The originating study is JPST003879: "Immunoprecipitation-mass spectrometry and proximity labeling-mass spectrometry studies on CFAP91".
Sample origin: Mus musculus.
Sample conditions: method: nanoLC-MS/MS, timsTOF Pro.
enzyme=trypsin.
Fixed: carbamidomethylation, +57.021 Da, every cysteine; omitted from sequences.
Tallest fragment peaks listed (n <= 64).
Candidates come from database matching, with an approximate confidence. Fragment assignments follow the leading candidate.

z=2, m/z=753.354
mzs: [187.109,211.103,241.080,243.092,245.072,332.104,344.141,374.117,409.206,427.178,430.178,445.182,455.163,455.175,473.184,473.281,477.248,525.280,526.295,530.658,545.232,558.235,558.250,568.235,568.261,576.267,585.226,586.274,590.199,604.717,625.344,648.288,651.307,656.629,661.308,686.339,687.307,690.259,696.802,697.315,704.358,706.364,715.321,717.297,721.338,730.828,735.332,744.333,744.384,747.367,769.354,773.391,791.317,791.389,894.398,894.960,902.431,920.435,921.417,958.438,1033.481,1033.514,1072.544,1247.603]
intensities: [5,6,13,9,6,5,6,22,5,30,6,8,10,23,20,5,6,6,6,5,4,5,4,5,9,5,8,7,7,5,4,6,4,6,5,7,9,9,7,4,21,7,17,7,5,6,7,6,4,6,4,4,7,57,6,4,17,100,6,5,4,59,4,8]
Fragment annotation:
409.21 y3
704.36 y6
791.39 y7
920.44 y8
1033.51 y9
1247.60 y11
374.12 b3
473.18 b4
586.27 b5
686.34 y6-H2O
902.43 y8-H2O
241.08 b2-H2O
455.18 b4-H2O
568.26 b5-H2O
344.14 int(EDV)
558.25 int(PPTFD)
Candidates, best first:
* EEDVIESPPTFDK - 99%
Chemical formula: C66H100N14O26
Intensity explained: 54%
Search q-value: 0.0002
From protein: Ciliogenesis-associated TTC17-interacting protein (Catip, B9EKE5)
Location: 263-275
Taxon: Mus musculus
Neutral mass: 1504.693 Da